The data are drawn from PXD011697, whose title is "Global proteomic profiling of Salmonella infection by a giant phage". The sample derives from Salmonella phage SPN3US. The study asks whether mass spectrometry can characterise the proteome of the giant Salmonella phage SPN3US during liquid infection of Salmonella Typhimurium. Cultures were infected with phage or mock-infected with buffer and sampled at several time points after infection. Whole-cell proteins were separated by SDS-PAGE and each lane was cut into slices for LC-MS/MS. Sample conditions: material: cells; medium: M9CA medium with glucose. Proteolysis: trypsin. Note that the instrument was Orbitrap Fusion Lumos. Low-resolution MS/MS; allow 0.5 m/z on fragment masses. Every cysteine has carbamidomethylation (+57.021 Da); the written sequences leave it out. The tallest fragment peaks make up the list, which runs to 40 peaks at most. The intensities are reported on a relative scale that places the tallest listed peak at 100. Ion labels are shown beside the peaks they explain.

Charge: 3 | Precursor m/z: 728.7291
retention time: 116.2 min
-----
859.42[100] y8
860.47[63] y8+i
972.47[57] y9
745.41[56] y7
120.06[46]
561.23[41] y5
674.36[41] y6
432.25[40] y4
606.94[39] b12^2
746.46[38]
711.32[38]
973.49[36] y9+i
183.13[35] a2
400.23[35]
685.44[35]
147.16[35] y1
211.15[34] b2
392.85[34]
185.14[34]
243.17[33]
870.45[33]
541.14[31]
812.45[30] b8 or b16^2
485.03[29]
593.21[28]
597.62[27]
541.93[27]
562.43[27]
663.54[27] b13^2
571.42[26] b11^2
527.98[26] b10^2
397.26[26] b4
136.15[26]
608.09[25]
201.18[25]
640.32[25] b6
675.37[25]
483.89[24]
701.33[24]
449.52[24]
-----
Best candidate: LPADDKTAIESALNALETALK
Match probability: 99%
Modified residues: none
Theoretical neutral mass: 2183.1685 Da
Intensity explained: 52%
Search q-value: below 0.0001
Residues the ladder does not order: L1-P2, A3-D4, D5-K6, T7-E10, T18-L20